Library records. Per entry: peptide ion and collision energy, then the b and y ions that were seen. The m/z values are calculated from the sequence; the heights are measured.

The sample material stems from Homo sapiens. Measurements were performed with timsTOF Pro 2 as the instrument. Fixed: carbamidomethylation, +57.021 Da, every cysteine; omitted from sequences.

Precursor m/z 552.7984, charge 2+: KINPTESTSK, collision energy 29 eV
242.186 = 631 [b2],
356.229 = 739 [b3],
422.225 = 793 [y4],
551.267 = 640 [y5],
652.315 = 549 [y6],
683.372 = 423 [b6],
749.368 = 1000 [y7],
770.404 = 342 [b7],
863.411 = 604 [y8],
871.452 = 387 [b8],
976.495 = 892 [y9]

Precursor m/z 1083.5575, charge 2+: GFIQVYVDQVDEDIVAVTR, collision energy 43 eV
276.167 = 1000 [y2],
375.235 = 449 [y3],
446.240 = 623 [b4],
446.272 = 969 [y4],
545.308 = 653 [b5],
545.341 = 479 [y5],
708.372 = 439 [b6],
807.440 = 459 [b7],
922.467 = 439 [b8],
1017.521 = 102 [y9],
1116.589 = 551 [y10],
1149.594 = 439 [b10],
1244.648 = 214 [y11],
1264.621 = 286 [b11],
1359.675 = 112 [y12]

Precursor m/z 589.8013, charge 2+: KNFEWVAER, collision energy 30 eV
375.199 = 653 [y3],
474.267 = 614 [y4],
519.256 = 475 [b4],
660.346 = 723 [y5],
789.389 = 664 [y6],
804.404 = 456 [b6],
875.441 = 277 [b7],
936.457 = 792 [y7],
1004.484 = 406 [b8],
1050.500 = 1000 [y8]

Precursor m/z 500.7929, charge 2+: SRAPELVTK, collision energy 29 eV
248.160 = 655 [y2],
315.178 = 109 [b3],
460.313 = 271 [y4],
541.273 = 411 [b5],
589.356 = 209 [y5],
654.357 = 1000 [b6],
686.408 = 178 [y6],
753.425 = 457 [b7],
757.445 = 198 [y7],
854.473 = 244 [b8]

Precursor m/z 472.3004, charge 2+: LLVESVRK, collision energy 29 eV
227.175 = 76 [b2],
303.214 = 53 [y2],
326.244 = 59 [b3],
402.282 = 57 [y3],
455.286 = 12 [b4],
489.314 = 172 [y4],
618.357 = 777 [y5],
717.425 = 1000 [y6],
797.488 = 51 [b7],
830.509 = 224 [y7]

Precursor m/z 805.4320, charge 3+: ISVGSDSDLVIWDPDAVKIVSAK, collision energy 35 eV
300.192 = 416 [b3],
404.250 = 564 [y4],
514.311 = 503 [y10^2],
517.334 = 315 [y5],
559.272 = 322 [b6],
571.824 = 557 [y11^2],
645.429 = 154 [y6],
646.304 = 67 [b7],
664.864 = 450 [y12^2],
721.406 = 543 [y13^2],
744.498 = 154 [y7],
761.331 = 389 [b8],
770.940 = 638 [y14^2],
827.482 = 376 [y15^2],
884.996 = 450 [y16^2],
928.512 = 416 [y17^2],
930.562 = 148 [y9],
973.484 = 208 [b10],
986.025 = 403 [y18^2],
1027.615 = 188 [y10],
1029.541 = 611 [y19^2],
1058.052 = 1000 [y20^2],
1086.568 = 141 [b11],
1107.586 = 389 [y21^2],
1142.642 = 235 [y11],
1151.102 = 335 [y22^2],
1328.721 = 235 [y12],
1441.805 = 322 [y13]